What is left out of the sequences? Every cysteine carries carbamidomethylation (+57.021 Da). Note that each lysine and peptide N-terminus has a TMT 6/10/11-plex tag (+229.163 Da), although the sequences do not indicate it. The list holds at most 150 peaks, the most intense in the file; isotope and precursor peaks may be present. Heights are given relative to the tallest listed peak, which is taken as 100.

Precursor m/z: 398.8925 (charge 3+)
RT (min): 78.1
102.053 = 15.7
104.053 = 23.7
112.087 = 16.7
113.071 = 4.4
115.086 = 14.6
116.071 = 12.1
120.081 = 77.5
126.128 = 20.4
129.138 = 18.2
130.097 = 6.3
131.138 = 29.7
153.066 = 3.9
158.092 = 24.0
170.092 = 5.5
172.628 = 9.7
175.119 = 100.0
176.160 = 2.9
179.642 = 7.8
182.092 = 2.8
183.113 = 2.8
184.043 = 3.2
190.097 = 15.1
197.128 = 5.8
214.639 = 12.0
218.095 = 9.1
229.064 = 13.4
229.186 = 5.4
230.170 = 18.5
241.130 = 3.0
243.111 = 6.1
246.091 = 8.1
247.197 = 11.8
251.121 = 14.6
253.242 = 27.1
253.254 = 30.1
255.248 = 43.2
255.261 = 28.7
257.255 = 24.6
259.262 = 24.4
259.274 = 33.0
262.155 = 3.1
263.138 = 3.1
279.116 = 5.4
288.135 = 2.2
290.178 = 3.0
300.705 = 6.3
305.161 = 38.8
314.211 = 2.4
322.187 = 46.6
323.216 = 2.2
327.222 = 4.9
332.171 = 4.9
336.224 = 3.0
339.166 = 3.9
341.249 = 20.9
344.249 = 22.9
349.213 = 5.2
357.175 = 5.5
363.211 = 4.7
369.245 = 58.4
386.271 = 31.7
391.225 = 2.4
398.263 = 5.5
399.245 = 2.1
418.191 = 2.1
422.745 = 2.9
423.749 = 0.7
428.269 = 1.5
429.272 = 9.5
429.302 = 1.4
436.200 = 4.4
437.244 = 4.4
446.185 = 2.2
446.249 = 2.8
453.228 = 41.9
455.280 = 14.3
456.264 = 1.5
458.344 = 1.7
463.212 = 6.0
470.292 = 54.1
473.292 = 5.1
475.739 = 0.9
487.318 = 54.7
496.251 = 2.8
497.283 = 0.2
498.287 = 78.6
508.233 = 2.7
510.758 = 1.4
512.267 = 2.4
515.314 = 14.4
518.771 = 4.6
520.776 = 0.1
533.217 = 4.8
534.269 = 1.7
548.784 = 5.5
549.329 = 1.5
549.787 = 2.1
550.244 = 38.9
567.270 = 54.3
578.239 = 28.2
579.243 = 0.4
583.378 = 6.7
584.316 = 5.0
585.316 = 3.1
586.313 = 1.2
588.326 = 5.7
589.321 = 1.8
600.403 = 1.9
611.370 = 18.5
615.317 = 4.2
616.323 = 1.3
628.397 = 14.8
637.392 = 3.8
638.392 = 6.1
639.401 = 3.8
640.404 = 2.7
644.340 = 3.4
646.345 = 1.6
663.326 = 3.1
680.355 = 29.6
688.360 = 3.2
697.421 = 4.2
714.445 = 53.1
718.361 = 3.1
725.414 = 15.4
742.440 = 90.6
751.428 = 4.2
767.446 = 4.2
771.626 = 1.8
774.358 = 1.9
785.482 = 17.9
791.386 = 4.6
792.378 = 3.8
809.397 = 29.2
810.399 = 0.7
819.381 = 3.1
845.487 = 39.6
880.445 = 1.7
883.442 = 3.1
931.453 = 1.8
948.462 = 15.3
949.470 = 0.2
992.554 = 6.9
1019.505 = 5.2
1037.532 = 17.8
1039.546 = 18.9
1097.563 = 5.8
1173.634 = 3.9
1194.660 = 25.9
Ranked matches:
- RELNMFR - confident
PTMs: only the fixed ones; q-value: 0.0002; Protein: Vitellogenin (MGAL_10B083961, A0A8B6F3S5); Position in protein: 2135-2141; Observed mass: 1193.656 Da
Peak labels: 102.053: immonium E, 104.053: immonium M, 112.087: immonium R-NH3, 120.081: immonium F, 126.128: reporter ion, 129.138: reporter ion, 131.138: reporter ion, 158.092: y1-NH3, 175.119: y1, 218.095: NM-CO internal, 230.170: tag ion, 246.091: NM internal, 251.121: MF-CO internal, 279.116: MF internal, 305.161: y2-NH3, 322.187: y2, 332.171: y5-NH3++, 339.166: ELN-H2O internal, 357.175: ELN internal, 363.211: b4-NH3++, 386.271: b1, 436.200: y3-NH3, 437.244: b5++, 453.228: y3, 487.318: a2, 498.287: b2-NH3, 515.314: b2, 550.244: y4-NH3, 567.270: y4, 600.403: a3, 611.370: b3-NH3, 628.397: b3, 663.326: y5-NH3, 680.355: y5, 714.445: a4, 725.414: b4-NH3, 742.440: b4, 791.386: y6-H2O, 809.397: y6, 810.399: y6 M+1, 1194.660: precursor

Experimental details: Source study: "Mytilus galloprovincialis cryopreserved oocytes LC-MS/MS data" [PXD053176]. Organism of origin: Mytilus galloprovincialis. Protease: trypsin. MS instrument: LTQ Orbitrap Elite.